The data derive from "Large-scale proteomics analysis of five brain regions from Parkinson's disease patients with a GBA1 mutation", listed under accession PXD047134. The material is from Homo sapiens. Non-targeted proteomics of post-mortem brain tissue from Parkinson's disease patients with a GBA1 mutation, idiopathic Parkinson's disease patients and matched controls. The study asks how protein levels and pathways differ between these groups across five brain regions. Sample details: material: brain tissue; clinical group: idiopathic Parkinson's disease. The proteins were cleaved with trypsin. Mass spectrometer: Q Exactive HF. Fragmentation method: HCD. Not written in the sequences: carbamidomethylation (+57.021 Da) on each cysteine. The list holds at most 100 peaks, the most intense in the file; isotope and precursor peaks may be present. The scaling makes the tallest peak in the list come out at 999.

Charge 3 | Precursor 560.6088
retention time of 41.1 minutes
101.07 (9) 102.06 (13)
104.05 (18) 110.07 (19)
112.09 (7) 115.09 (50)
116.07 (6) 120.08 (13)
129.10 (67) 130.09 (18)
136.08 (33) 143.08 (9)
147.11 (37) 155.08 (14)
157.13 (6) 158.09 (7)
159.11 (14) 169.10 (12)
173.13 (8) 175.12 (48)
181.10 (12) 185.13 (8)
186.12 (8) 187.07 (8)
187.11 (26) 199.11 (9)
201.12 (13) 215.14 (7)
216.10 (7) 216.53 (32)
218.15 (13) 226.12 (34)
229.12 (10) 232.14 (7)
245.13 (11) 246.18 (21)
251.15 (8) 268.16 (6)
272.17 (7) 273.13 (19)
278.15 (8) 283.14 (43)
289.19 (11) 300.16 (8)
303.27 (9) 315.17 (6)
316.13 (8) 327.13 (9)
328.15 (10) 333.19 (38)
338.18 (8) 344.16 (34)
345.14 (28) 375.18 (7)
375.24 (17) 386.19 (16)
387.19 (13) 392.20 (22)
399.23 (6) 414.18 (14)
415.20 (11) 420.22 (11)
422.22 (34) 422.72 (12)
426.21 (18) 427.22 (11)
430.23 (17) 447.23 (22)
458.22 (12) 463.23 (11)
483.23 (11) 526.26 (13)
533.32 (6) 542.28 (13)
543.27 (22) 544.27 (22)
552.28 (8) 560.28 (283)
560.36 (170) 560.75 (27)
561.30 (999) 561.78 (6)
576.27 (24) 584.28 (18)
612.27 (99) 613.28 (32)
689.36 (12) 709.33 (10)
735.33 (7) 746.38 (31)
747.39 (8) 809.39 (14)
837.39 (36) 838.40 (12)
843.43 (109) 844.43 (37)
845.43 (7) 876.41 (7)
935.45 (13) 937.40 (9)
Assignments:
- y1, 175.12
- y2, 232.14
- y4, 447.23
- y5, 576.27
- y6, 689.36
- y7, 746.38
- y8, 843.43
- y8++, 422.22
- b4, 426.21
- b5, 483.23
- b6, 612.27
- b7, 709.33
- b8, 837.39
- y1-NH3, 158.09
- y10-NH3++, 526.26
- a6, 584.28
- a8, 809.39
- internal-PGL, 268.16
- internal-QPG, 283.14
- internal-GLE, 300.16
- internal-GPDG, 327.13
- internal-ESQ, 345.14
- internal-GLES, 387.19
- internal-LESQ, 458.22
- immonium Q, 101.07
- immonium E, 102.06
- immonium R-NH3, 112.09
- y8++ isotope, 422.72
- b4 isotope, 427.22
- b6 isotope, 613.28
- y7 isotope, 747.39
- y8 isotope, 844.43
- y8 2nd isotope, 845.43
Candidates:
  RGPDGEPQPGLESQGR - 99%
Modifications: none; Calculated mass: 1678.8023 Da; Precursor error: +1.3 ppm; Matched intensity: 24%; Backbone bonds with an ion: 11 of 15; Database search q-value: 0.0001; From protein: Voltage-dependent N-type calcium channel subunit alpha-1B (CACNA1B, Q00975); Location: 1983-1998